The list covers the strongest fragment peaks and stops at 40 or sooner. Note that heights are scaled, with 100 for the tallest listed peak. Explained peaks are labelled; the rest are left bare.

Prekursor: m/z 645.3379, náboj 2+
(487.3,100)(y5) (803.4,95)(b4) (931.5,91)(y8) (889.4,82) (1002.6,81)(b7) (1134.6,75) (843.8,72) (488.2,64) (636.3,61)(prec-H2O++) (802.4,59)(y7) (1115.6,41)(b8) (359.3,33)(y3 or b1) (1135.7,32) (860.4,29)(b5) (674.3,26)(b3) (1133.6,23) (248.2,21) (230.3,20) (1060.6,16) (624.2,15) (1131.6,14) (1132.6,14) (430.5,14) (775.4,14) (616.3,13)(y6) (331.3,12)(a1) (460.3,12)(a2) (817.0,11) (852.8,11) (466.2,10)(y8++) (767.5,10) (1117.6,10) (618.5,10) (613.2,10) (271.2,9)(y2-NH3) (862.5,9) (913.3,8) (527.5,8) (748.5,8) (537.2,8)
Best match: [TMT6plex]-EEWEGAALR
Certainty: 0.99
Elemental formula: C54[13C]4H89N14[15N]O18
Precursor error: -0.2 ppm
Matched intensity: 54%
Protein match: Auxin transport protein BIG (PAPYR_8636, A0ABQ8UE97)
Location: 493-501
Organism: Paratrimastix pyriformis
Neutral mass: 1288.661 Da
Order not shown by the fragments: none

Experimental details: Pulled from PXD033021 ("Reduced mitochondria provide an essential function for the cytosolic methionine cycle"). This sample is of Paratrimastix pyriformis origin. Digestion enzyme: trypsin. The instrument in this experiment was Orbitrap Fusion; ions were fragmented by CID. Fragments were measured at unit resolution, so match them within 0.5 m/z.